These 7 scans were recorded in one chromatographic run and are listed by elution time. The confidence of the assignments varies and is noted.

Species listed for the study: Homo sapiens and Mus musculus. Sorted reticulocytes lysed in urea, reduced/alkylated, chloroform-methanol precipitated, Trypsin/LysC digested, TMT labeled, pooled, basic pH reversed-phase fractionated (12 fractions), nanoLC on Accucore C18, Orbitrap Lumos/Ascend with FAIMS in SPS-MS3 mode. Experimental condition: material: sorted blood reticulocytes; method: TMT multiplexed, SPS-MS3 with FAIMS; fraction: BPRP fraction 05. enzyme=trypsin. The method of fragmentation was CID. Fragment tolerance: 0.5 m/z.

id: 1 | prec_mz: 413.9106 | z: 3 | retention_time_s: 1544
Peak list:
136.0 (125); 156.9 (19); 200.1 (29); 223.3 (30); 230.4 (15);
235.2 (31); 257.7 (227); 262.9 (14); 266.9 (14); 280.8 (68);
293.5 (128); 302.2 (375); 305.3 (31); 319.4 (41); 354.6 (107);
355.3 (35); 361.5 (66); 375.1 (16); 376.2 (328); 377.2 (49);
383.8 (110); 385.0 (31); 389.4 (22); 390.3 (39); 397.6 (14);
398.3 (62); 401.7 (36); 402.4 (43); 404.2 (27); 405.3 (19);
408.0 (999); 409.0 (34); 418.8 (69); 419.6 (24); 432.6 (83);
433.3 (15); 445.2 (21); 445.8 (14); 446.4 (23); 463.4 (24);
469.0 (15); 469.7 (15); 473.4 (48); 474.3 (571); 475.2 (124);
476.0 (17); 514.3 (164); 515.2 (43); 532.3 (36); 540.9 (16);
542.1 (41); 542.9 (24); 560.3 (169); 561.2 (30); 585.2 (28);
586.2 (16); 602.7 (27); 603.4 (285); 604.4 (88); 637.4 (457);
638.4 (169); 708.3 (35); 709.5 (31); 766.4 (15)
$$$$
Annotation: 376.2 [y1], 463.4 [y2], 532.3 [y3], 603.4 [y4], 302.2 [y4^2], 766.4 [y5], 383.8 [y5^2], 474.3 [b2], 637.4 [b3], 354.6 [b4^2], 389.4 [b5^2], 432.6 [b6^2], 514.3 [y3-18], 408.0 [precursor-18^3], 136.0 [Y immonium], 377.2 [y1+i], 475.2 [b2+i], 515.2 [y3-18+i], 604.4 [y4+i], 638.4 [b3+i]
Peptide call: (+229.16)-MIYAS(-18.01)SK(+229.16)
Certainty: 0.50
Next best: (+229.16)-MIYASS(-18.01)K(+229.16) (prob. 0.40)
These differ only in where the modification sits.
Observed mass: 1238.710 Da

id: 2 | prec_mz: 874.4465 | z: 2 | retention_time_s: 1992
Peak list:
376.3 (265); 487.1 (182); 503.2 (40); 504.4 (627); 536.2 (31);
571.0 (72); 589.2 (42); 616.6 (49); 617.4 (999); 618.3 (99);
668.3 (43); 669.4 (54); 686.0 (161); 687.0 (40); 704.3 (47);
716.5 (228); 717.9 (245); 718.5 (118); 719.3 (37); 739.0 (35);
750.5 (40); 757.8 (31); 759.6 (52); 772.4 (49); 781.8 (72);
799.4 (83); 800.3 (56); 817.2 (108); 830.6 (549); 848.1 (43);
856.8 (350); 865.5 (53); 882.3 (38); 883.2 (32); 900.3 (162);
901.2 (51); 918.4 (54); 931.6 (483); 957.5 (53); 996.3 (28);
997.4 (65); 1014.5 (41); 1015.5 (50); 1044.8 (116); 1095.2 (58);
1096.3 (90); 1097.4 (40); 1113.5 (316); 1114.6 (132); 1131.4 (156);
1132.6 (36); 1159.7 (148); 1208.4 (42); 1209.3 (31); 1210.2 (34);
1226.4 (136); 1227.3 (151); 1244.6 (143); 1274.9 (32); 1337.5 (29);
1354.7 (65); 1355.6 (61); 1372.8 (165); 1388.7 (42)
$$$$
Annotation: 376.3 [y1], 504.4 [y2], 617.4 [y3], 716.5 [y4], 830.6 [y5], 931.6 [y6], 1044.8 [y7], 1159.7 [y8], 1274.9 [y9], 1388.7 [y10], 759.6 [y11^2], 589.2 [b5], 704.3 [b6], 817.2 [b7], 918.4 [b8], 1131.4 [b10], 1244.6 [b11], 1372.8 [b12], 686.0 [y10-18^2], 799.4 [b7-18], 900.3 [b8-18], 1014.5 [b9-18], 1015.5 [b9-17], 1113.5 [b10-18], 1354.7 [b12-18], 865.5 [precursor-18^2], 618.3 [y3+i], 901.2 [b8-18+i], 1114.6 [b10-18+i], 1132.6 [b10+i]
Peptide call: ETENDDLTNVIQK(+229.16)
Certainty: 0.99
PTMs: a TMT 6/10/11-plex tag on K13
Calculated monoisotopic mass: 1746.8839 Da
Observed mass: 1746.878 Da

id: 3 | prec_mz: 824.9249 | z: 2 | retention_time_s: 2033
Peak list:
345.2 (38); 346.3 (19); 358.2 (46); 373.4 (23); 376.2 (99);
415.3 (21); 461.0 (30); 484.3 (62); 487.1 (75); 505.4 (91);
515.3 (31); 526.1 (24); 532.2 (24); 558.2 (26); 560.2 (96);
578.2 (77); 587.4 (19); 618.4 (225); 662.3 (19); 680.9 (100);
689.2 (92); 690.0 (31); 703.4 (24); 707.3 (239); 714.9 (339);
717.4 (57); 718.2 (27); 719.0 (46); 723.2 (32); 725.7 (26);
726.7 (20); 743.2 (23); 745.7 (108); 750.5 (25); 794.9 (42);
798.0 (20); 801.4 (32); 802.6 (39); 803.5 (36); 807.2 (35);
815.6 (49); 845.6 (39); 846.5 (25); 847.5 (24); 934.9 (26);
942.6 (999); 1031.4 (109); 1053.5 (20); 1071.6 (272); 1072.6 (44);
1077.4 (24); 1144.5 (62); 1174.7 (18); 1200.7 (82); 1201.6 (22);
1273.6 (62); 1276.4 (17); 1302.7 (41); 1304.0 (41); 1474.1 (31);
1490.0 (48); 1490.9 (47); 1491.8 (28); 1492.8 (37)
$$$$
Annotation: 376.2 [y1], 505.4 [y2], 618.4 [y3], 717.4 [y4], 845.6 [y5], 942.6 [y6], 1071.6 [y7], 1200.7 [y8], 714.9 [y10^2], 578.2 [b5], 707.3 [b6], 1031.4 [b9], 1144.5 [b10], 1273.6 [b11], 358.2 [y1-18], 560.2 [b5-18], 689.2 [b6-18], 690.0 [b6-18+i], 846.5 [y5+i], 1072.6 [y7+i], 1201.6 [y8+i]
Peptide call: YGPMEEPQVIEK(+229.16)
Certainty: 0.99
PTMs: a TMT 6/10/11-plex tag on K12
Calculated monoisotopic mass: 1647.8381 Da
Observed mass: 1647.835 Da

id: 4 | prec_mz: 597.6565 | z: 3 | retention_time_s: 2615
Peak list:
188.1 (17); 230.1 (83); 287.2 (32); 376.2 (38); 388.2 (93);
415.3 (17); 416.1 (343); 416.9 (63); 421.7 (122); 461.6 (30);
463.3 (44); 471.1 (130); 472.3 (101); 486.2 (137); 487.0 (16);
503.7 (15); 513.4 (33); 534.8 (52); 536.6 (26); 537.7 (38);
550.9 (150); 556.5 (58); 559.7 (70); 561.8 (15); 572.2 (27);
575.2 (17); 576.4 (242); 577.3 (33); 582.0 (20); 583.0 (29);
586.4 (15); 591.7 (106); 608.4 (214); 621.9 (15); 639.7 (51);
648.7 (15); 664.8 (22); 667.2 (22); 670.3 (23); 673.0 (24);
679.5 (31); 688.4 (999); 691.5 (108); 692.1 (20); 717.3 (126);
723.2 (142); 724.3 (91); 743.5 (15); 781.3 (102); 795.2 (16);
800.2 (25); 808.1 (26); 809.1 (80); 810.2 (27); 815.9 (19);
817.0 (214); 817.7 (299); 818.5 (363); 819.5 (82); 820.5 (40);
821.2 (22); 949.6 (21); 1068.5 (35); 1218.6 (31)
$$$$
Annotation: -
Peptide call: unassigned
Observed mass: 1789.948 Da

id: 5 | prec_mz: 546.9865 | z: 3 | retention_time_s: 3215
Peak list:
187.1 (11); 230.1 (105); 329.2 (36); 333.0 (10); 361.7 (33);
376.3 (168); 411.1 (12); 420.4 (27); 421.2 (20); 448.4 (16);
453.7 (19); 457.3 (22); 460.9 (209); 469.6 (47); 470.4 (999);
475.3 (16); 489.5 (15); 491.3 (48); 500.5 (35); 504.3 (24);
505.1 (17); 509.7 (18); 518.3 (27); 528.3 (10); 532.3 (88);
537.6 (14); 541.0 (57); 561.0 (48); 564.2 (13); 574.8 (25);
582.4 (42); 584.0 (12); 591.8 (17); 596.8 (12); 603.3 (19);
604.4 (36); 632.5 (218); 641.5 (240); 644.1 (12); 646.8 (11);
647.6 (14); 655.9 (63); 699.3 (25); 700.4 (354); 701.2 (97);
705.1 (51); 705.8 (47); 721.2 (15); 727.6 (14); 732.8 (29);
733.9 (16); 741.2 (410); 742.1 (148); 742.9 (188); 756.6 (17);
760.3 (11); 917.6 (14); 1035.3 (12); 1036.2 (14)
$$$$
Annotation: -
Peptide call: none found
Observed mass: 1637.938 Da

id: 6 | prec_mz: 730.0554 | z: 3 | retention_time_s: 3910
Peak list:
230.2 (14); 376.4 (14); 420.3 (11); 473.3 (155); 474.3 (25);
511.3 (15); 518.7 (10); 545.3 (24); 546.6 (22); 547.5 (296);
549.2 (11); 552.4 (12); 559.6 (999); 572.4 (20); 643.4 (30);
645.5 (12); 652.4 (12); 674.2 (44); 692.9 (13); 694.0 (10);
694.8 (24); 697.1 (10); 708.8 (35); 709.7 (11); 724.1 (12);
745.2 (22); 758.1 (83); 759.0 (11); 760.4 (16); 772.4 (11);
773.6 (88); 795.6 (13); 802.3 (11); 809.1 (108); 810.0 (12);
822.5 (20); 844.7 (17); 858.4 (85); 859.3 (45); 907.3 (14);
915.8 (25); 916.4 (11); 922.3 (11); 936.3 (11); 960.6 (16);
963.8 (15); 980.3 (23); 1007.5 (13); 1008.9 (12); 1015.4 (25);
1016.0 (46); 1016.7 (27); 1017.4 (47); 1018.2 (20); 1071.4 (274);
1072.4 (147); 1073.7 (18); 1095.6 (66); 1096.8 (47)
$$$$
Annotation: -
Peptide call: not identified
Observed mass: 2187.144 Da

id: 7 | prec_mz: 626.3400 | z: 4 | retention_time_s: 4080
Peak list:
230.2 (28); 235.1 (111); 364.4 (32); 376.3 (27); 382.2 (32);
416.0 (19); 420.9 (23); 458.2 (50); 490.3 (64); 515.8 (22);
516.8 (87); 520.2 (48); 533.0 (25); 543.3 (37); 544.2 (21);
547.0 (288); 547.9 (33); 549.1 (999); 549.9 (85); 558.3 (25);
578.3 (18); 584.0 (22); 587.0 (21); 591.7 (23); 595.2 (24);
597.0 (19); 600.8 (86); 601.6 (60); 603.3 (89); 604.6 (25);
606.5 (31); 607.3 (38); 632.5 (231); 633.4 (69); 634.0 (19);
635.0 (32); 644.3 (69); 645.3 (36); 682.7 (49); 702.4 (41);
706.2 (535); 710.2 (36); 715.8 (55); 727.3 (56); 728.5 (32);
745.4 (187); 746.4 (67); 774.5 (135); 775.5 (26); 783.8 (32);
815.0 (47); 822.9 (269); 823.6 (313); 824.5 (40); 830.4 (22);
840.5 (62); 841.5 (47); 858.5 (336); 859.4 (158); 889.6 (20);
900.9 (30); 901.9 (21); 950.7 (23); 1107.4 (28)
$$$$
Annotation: 376.3 [y1], 490.3 [y2], 603.3 [y3], 702.4 [y4], 632.5 [y9^2], 706.2 [y10^2], 774.5 [y11^2], 516.8 [y11^3], 822.9 [y12^2], 549.1 [y12^3], 458.2 [b2], 644.3 [b4], 745.4 [b5], 858.5 [b6], 547.0 [b8^2], 900.9 [b14^2], 840.5 [b6-18], 645.3 [b4+i], 746.4 [b5+i], 859.4 [b6+i]
Peptide call: (+229.16)-LDGETIPHFPANQEVLNK(+229.16) with a sodium ion in place of a proton (+21.982 Da); the site is not settled
Certainty: 0.90
Observed mass: 2501.331 Da